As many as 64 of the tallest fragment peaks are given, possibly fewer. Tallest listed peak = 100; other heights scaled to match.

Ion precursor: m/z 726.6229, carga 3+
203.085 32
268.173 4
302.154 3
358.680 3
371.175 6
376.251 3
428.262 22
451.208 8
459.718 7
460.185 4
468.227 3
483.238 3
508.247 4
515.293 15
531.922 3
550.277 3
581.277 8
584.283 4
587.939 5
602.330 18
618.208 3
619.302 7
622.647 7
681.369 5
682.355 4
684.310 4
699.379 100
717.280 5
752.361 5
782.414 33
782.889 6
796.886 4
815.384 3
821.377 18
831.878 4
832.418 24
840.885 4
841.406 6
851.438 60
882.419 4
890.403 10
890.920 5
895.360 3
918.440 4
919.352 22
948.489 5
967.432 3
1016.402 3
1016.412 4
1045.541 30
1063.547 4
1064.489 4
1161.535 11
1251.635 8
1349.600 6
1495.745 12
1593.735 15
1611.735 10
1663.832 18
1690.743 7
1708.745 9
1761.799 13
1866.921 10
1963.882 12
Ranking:
- AMVS(ph)PFHS(ph)PPST(ph)PSSPGVR (prob. 90%)
- AMVS(ph)PFHS(ph)PPS(ph)TPSSPGVR (prob. 5%)
Too few site-determining ions to place the modification firmly.
Modified residues: phosphorylation on S4, phosphorylation on S8 and phosphorylation on T12; Formula: C85H135N24O35P3S; Cleavages seen: 9 of 18; Protein's organism: Homo sapiens; Precursor neutral mass: 2176.847 Da; Order not shown by the fragments: A1-M2, S4-S8, S11-T12, P16-R19
Fragment ions under the best match:
y4: 428.26
y5: 515.29
y6: 602.33
y7: 699.38
y9: 967.43
y10: 1064.49
y11: 1161.54
y11^2: 581.28
b2: 203.09
b3: 302.15
y7-H2O: 681.37
y7-NH3: 682.36
y8-H3PO4: 782.41
y11-H3PO4: 1063.55
y13-H3PO4^2: 684.31
y15-H3PO4: 1611.74
b4-H3PO4: 371.18
b5-H3PO4: 468.23
b7-H3PO4: 752.36
b8-H3PO4: 919.35
b8-H3PO4^2: 460.19
b9-H3PO4: 1016.40

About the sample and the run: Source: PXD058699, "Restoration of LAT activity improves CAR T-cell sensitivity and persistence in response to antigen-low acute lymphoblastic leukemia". Organism of origin: Homo sapiens. Digestion: trypsin. The mass spectrometer used for acquisition was Q Exactive HF-X. The peak lists were processed by MaxQuant, which moves fragments of known charge to their 1+ m/z.